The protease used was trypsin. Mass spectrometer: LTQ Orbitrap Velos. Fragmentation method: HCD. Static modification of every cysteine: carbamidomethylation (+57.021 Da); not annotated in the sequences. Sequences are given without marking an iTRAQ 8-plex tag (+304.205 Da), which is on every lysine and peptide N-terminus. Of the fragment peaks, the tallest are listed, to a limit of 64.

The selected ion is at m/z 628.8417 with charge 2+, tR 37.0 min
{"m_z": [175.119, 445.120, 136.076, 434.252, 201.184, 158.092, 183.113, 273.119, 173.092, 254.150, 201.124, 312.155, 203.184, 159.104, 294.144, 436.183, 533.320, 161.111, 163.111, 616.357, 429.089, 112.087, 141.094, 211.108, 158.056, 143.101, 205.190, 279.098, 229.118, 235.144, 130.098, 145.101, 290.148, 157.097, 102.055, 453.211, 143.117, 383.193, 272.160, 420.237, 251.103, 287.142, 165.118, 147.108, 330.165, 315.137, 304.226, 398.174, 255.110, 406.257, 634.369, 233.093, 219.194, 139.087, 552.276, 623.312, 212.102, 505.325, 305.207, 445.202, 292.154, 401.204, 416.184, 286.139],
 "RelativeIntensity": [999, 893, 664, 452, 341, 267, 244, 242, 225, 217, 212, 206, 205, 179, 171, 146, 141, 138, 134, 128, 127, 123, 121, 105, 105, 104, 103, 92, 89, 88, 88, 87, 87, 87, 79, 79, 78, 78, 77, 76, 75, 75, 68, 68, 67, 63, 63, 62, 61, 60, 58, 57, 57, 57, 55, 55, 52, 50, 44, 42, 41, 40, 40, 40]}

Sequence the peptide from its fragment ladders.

With m/z 628.8417 and charge 2+, the precursor has a neutral mass of 1255.669 Da.

y ladder from the C-terminus, baseline water + proton = 19.018:
y1 175.119: +156.101 = R
y2 290.148: +115.029 = D
y3 453.211: +163.063 = Y
y4 552.276: +99.065 = V
y5 623.312: +71.036 = A
Subtract the last y ion from the whole peptide (MH+): 633.36 = a gap, not read here

b ladder, starting at 1.007 for a proton, read from the N-terminus:
b1 434.252: +433.245 = E with the terminal +304.21
b2 533.320: +99.068 = V
b3 634.369: +101.049 = T

The matched peptide is EVTAVYDR, calculated mass 1255.672 Da.

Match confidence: 99%
Matched peaks:
- y1 +R, 175.119
- y2 +D, 290.148
- y3 +Y, 453.211
- y4 +V, 552.276
- y5 +A, 623.312
- y5++, 312.155
- b1 +E, 434.252
- b2 +V, 533.320
- b3 +T, 634.369
- y1-NH3, 158.092
- y2-NH3, 273.119
- y3-NH3, 436.183
- b3-H2O, 616.357
- a1, 406.257
- a2, 505.325
- int VTA-H2O, 254.150
- int VTA, 272.160
- imm. E, 102.055
- imm. R-NH3, 112.087
- imm. Y, 136.076
- cleaved tag, 305.207